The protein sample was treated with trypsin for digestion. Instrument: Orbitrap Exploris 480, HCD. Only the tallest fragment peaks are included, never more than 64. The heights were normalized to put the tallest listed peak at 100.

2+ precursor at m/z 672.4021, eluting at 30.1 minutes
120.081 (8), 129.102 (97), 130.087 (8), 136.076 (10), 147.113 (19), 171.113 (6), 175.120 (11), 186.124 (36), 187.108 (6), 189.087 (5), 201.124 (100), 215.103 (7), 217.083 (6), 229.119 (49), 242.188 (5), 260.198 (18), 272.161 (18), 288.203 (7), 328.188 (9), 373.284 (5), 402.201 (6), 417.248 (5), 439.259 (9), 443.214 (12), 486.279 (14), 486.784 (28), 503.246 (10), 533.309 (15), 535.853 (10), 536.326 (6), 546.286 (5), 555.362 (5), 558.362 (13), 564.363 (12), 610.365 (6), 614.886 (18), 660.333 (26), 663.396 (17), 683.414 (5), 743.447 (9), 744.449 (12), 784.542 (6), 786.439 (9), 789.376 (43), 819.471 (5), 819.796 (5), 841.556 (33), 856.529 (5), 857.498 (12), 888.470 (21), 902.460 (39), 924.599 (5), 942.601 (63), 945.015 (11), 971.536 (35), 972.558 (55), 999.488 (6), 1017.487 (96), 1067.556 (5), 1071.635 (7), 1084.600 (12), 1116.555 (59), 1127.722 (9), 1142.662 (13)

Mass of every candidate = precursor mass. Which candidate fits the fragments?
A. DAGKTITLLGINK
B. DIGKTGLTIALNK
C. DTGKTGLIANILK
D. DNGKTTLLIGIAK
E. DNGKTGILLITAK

The answer is C.

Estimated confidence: high, 99%
Fragment annotation:
y1	147.11
y2	260.20
y3	373.28
y5	558.36
y8	841.56
y9	942.60
y10²⁺	535.85
y11	1127.72
y11²⁺	564.36
y12²⁺	614.89
b2	217.08
b4	402.20
b5	503.25
b8	786.44
b11	1084.60
y1-H2O	129.10
y1-NH3	130.09
y2-H2O	242.19
y9-H2O	924.60
y11-H2O²⁺	555.36
a2	189.09
precursor-H2O²⁺	663.40
int TGL	272.16
Likely interfering peptide: DIVDLENEELR (2+), giving y1 175.12, b2 229.12, y2 288.20, b3 328.19, y3 417.25, b4 443.21, y4 546.29, y5 660.33, y6 789.38, y7 902.46, y8 1017.49, y9 1116.56